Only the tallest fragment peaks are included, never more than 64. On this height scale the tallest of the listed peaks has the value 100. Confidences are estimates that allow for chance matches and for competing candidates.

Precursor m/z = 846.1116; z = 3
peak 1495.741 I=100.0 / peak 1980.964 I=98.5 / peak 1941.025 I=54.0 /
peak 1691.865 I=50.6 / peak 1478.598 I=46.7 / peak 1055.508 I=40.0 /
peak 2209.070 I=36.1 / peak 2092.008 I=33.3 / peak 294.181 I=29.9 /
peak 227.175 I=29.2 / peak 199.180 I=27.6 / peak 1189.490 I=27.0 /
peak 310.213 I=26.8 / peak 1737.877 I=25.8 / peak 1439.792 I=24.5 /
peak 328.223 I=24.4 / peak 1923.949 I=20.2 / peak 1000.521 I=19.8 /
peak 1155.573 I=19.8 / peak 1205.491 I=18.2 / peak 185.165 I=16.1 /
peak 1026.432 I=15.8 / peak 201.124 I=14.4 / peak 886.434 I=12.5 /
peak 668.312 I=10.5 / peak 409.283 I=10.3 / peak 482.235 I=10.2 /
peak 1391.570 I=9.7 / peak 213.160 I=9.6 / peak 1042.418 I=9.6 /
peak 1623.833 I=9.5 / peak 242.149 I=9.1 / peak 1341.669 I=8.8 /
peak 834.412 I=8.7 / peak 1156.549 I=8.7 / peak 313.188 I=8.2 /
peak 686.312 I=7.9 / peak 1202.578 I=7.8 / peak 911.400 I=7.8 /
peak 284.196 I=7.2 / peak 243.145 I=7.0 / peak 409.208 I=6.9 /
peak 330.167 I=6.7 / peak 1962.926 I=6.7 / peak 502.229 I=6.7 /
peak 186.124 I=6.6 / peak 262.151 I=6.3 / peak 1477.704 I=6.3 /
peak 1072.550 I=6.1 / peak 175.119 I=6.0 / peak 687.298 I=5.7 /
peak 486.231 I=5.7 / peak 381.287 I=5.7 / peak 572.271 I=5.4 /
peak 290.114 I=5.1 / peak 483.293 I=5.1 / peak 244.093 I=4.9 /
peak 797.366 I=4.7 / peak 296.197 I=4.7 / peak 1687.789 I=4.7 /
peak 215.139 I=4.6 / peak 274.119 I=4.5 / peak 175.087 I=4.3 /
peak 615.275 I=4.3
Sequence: LLTVEGGEGGKPGPGSTLSLNYDFK
Estimated confidence: 0.90
Alternatives: n/a
Modified residues: none; Molecular formula: C113H178N28O38; Theoretical neutral mass: 2535.2857 Da; Intensity explained: 54%; Bonds covered: 13 of 24; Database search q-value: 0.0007; From protein: Cullin-1 (SMACR_07196, A0A8S8ZRM1)
Explained peaks:
peak 1495.741 I=100.0 "y14" / peak 1980.964 I=98.5 "y20" / peak 1941.025 I=54.0 "unassigned" /
peak 1691.865 I=50.6 "unassigned" / peak 1478.598 I=46.7 "unassigned" / peak 1055.508 I=40.0 "y21^2" /
peak 2209.070 I=36.1 "y22" / peak 2092.008 I=33.3 "y21-H2O" / peak 294.181 I=29.9 "y2" /
peak 227.175 I=29.2 "b2" / peak 199.180 I=27.6 "a2" / peak 1189.490 I=27.0 "unassigned" /
peak 310.213 I=26.8 "b3-H2O" / peak 1737.877 I=25.8 "unassigned" / peak 1439.792 I=24.5 "unassigned" /
peak 328.223 I=24.4 "b3" / peak 1923.949 I=20.2 "y19" / peak 1000.521 I=19.8 "unassigned" /
peak 1155.573 I=19.8 "y23^2" / peak 1205.491 I=18.2 "unassigned" / peak 185.165 I=16.1 "unassigned" /
peak 1026.432 I=15.8 "unassigned" / peak 201.124 I=14.4 "int. TV" / peak 886.434 I=12.5 "y7" /
peak 668.312 I=10.5 "unassigned" / peak 409.283 I=10.3 "b4-H2O" / peak 482.235 I=10.2 "unassigned" /
peak 1391.570 I=9.7 "unassigned" / peak 213.160 I=9.6 "unassigned" / peak 1042.418 I=9.6 "unassigned" /
peak 1623.833 I=9.5 "y15" / peak 242.149 I=9.1 "unassigned" / peak 1341.669 I=8.8 "y12" /
peak 834.412 I=8.7 "unassigned" / peak 1156.549 I=8.7 "unassigned" / peak 313.188 I=8.2 "unassigned" /
peak 686.312 I=7.9 "y5" / peak 1202.578 I=7.8 "unassigned" / peak 911.400 I=7.8 "unassigned" /
peak 284.196 I=7.2 "unassigned" / peak 243.145 I=7.0 "int. GGK" / peak 409.208 I=6.9 "y3" /
peak 330.167 I=6.7 "int. TVE" / peak 1962.926 I=6.7 "unassigned" / peak 502.229 I=6.7 "unassigned" /
peak 186.124 I=6.6 "int. GK" / peak 262.151 I=6.3 "unassigned" / peak 1477.704 I=6.3 "unassigned" /
peak 1072.550 I=6.1 "unassigned" / peak 175.119 I=6.0 "unassigned" / peak 687.298 I=5.7 "unassigned" /
peak 486.231 I=5.7 "unassigned" / peak 381.287 I=5.7 "unassigned" / peak 572.271 I=5.4 "y4" /
peak 290.114 I=5.1 "unassigned" / peak 483.293 I=5.1 "unassigned" / peak 244.093 I=4.9 "int. EGG" /
peak 797.366 I=4.7 "unassigned" / peak 296.197 I=4.7 "unassigned" / peak 1687.789 I=4.7 "unassigned" /
peak 215.139 I=4.6 "int. LT" / peak 274.119 I=4.5 "unassigned" / peak 175.087 I=4.3 "unassigned" /
peak 615.275 I=4.3 "unassigned"

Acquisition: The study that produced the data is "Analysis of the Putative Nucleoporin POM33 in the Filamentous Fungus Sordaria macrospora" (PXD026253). Sample: Sordaria macrospora. The sample: material: mycelium; medium: biomalt maize medium (BMM), liquid; time: 3 days growth; extract: anti-TagRFP-T pulldown, in-gel tryptic digest. Digestion enzyme: trypsin. The peptides were measured on Q Exactive HF. These are deconvoluted peaks, so an ion of higher charge, the precursor included, can appear at its 1+ m/z.